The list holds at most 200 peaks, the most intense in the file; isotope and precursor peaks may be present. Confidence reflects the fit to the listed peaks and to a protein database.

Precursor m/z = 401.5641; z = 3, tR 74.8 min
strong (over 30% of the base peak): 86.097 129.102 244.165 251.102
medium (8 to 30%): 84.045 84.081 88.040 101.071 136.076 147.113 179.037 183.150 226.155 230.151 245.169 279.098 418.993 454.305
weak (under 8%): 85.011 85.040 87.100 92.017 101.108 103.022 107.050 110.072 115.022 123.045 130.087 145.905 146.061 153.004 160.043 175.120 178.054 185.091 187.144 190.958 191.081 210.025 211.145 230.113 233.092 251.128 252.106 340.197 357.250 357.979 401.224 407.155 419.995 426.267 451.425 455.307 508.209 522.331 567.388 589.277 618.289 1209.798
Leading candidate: DYQTKIPLPK
Est. probability: 99%
Chemical formula: C56H91N13O16
Monoisotopic mass: 1201.6707 Da
Error: -0.2 ppm
Intensity explained: 80%
Backbone bonds with an ion: 8 of 9
Protein's organism: Leishmania tarentolae
Observed mass: 1201.670 Da
Order not shown by the fragments: D1-Y2
Explained peaks: 244.17 -> y2; 86.10 -> immonium L/I; 129.10 -> y1-H2O; 251.10 -> a2; 84.08 -> immonium K-NH3; 136.08 -> immonium Y; 454.31 -> y4; 88.04 -> a1; 226.16 -> y2-H2O; 101.07 -> immonium Q; 147.11 -> y1; 84.05 -> immonium Q-NH3; 230.15 -> int TK; 245.17 -> y2+i; 279.10 -> b2; 183.15 -> int IP-CO; 211.15 -> int IP; 252.11 -> a2+i; 455.31 -> y4+i; 101.11 -> immonium K; 508.21 -> b4; 357.25 -> y3; 407.16 -> b3; 130.09 -> y1-NH3; 230.11 -> int QT; 567.39 -> y5; 87.10 -> immonium L/I+i; 618.29 -> b5-H2O

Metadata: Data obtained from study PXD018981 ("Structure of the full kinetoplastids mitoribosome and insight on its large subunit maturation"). Species in the dataset: Leishmania tarentolae and Trypanosoma cruzi cruzi. The sample was digested using trypsin. These spectra were measured on Q Exactive.